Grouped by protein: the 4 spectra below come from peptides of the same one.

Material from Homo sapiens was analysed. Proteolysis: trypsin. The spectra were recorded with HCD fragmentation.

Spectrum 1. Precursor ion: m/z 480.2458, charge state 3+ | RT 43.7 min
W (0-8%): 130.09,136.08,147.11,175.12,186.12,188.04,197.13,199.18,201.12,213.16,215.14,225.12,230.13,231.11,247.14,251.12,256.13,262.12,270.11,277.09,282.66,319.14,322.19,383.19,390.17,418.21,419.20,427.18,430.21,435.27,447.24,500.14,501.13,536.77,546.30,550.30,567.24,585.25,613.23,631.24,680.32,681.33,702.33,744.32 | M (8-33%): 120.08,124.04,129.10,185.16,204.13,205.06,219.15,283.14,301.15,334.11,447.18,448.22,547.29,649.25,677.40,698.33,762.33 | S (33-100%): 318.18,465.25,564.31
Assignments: y1 147.11, y2 204.13, y3 318.18, y4 465.25, y5 564.31, y5++ 282.66, y6 677.40, b2 205.06, b3 334.11, b6 649.25, b7 762.33, y1-H2O 129.10, y1-NH3 130.09, y2-H2O 186.12, y3-NH3 301.15, y4-H2O 447.24, y4-NH3 448.22, y5-NH3 547.29, b3-CH4SO 270.11, b4-CH4SO 383.19, b6-CH4SO 585.25, b6-H2O 631.24, b7-CH4SO 698.33, b7-H2O 744.32, internal-IV-CO 185.16, internal-LS 201.12, internal-IV 213.16, internal-VF-CO 219.15, internal-VF 247.14, internal-FN 262.12, internal-M[Oxidation]E 277.09, internal-FNG 319.14, internal-M[Oxidation]EL 390.17, internal-VFNG 418.21, F immonium 120.08
Peptide: GM[Oxidation]ELSDLIVFNGK, probability 99%

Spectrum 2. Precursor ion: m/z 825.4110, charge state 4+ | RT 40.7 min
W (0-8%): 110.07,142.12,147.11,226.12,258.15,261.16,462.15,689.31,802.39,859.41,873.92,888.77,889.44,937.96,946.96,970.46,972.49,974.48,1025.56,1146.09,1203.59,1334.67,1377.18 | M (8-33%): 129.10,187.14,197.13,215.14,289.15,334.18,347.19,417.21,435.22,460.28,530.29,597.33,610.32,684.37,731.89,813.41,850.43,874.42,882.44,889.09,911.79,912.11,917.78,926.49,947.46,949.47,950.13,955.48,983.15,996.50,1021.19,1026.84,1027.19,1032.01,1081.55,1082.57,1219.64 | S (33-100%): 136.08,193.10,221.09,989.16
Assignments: y1 147.11, y3 347.19, y4 460.28, y5 597.33, y6 684.37, y7 813.41, y8 926.49, y9 1025.56, y10 1082.57, y11 1219.64, y11++ 610.32, y12 1334.67, y13++ 731.89, y15++ 882.44, y16++ 946.96, y17++ 996.50, y18++ 1032.01, y19++ 1081.55, y23+++ 850.43, y24+++ 888.77, y25+++ 917.78, y26+++ 955.48, y27+++ 989.16, b2 221.09, b3 334.18, b4 435.22, y1-H2O 129.10, y2-H2O 258.15, y15-NH3++ 873.92, y16-H2O++ 937.96, b4-H2O 417.21, b5-H2O 530.29, b18-NH3++ 974.48, a2 193.10, internal-LT-CO 187.14, internal-LT-H2O 197.13, internal-LT 215.14, H immonium 110.07, Y immonium 136.08, y15-NH3++ isotope 874.42, y24+++ isotope 889.09, y16++ isotope 947.46
Peptide: GYLTLSDSGDKVAVEWDKDHGVLESHLAEK, probability 99%

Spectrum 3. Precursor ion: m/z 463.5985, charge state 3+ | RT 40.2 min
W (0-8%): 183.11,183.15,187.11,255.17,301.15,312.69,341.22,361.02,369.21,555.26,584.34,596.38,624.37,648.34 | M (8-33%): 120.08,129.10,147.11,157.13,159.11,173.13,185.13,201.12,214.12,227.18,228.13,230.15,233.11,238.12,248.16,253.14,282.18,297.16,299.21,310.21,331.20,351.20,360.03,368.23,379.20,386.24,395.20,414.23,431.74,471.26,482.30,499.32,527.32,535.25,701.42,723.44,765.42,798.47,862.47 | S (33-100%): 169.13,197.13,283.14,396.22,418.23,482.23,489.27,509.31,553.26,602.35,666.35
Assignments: y1 147.11, y2 248.16, y3 395.20, y4 482.23, y5 553.26, y6 666.35, y7 765.42, y8 862.47, y8++ 431.74, b2 201.12, b5 414.23, b6 527.32, b7 624.37, b8 723.44, y1-H2O 129.10, y2-H2O 230.15, y3-CH4SO 331.20, y4-CH4SO 418.23, y5-CH4SO 489.27, y5-H2O 535.25, y6-CH4SO 602.35, y6-H2O 648.34, y7-CH4SO 701.42, y8-CH4SO 798.47, b2-H2O 183.11, b3-H2O 282.18, b5-H2O 396.22, b6-H2O 509.31, a2 173.13, a5 386.24, a6 499.32, a7 596.38, internal-LA-CO 157.13, internal-SV-CO 159.11, internal-PV-CO 169.13, internal-LA 185.13, internal-SV 187.11, internal-PV 197.13, internal-VGG 214.12, internal-GGL 228.13, internal-SVGG 301.15, internal-LPV 310.21
Peptide: ISVGGLPVLASM[Oxidation]TK, probability 99%

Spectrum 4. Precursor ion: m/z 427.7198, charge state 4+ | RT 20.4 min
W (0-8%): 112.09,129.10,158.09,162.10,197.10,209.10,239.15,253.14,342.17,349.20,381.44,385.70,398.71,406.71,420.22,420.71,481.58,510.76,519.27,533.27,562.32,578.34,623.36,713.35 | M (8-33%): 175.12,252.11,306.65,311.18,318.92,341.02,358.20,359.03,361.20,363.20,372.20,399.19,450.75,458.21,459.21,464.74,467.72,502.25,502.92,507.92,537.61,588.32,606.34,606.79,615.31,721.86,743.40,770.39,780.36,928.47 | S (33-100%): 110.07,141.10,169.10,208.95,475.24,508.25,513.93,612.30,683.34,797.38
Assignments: y1 175.12, y2 361.20, y3 475.24, y4 612.30, y4++ 306.65, y5 683.34, y5++ 342.17, y6 797.38, y6++ 399.19, y7++ 467.72, y12++ 721.86, y12+++ 481.58, y13++ 770.39, y13+++ 513.93, y13++++ 385.70, y14+++ 537.61, b2 169.10, y1-NH3 158.09, y3-NH3 458.21, y7-NH3++ 459.21, y10-NH3++ 606.79, y12-NH3++ 713.35, a2 141.10, internal-AH 209.10, internal-HN 252.11, internal-PGR 311.18, internal-PGRPPT 606.34, H immonium 110.07, R-NH3 immonium 112.09
Peptide: PAPGRPPTHNAHNWR, probability 99%

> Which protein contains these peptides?
Soluble calcium-activated nucleotidase 1 (CANT1, Q8WVQ1).

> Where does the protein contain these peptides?
ISVGGLPVLASMTK (20-33), PAPGRPPTHNAHNWR (64-78), GYLTLSDSGDKVAVEWDKDHGVLESHLAEK (132-161), GMELSDLIVFNGK (164-176).

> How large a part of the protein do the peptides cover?
That is 72 of 401 residues, so 18%.